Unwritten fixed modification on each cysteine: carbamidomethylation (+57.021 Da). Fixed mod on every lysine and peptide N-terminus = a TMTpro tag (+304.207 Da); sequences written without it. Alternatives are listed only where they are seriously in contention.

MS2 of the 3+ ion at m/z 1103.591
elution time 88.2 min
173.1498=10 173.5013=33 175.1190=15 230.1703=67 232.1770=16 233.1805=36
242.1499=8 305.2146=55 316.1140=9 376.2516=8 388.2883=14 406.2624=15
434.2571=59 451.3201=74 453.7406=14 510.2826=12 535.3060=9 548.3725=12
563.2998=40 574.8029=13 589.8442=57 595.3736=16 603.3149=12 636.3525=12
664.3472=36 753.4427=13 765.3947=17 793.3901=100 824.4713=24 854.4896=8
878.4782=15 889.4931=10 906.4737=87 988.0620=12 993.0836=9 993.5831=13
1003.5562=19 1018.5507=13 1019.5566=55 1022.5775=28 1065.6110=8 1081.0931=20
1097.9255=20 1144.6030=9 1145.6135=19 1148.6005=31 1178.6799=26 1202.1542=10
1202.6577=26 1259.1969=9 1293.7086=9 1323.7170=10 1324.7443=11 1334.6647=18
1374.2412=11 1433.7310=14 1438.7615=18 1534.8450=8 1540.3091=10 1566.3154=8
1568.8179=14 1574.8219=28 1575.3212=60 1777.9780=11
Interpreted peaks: y1 = 451.32 | y3 = 595.37 | y5 = 753.44 | y6 = 854.49 | y8 = 1022.58 | y9 = 1178.68 | y9++ = 589.84 | y10 = 1293.71 | y12 = 1534.85 | y13++ = 824.47 | y16++ = 988.06 | y18++ = 1081.09 | y19++ = 1145.61 | y20++ = 1202.15 | b1 = 434.26 | b2 = 563.30 | b3 = 664.35 | b4 = 793.39 | b5 = 906.47 | b6 = 1019.56 | b7 = 1148.60 | b9 = 1334.66 | b10 = 1433.73 | a1 = 406.26 | a2 = 535.31 | a3 = 636.35 | a4 = 765.39 | a5 = 878.48 | precursor-NH3+++ = 1097.93 | internal-IQ = 242.15 | internal-EGE = 316.11 | tag ion = 305.21 | y20++ isotope = 1202.66
Best hit: EETEIIEGEVVEIQIDRPATGTGSK
Conf.: confident
Monoisotopic mass: 3307.7644 Da | Explained intensity: 64% | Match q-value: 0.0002 | Protein match: RuvB-like helicase (Ruvbl2, A0A8I6AAZ0) | Location: 130-154 | Taxon: Rattus norvegicus

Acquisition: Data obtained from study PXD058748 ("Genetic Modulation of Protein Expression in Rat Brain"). Source species: Rattus norvegicus. The enzyme used for digestion was trypsin. The measurements used Orbitrap Fusion as the mass spectrometer and HCD for fragmentation.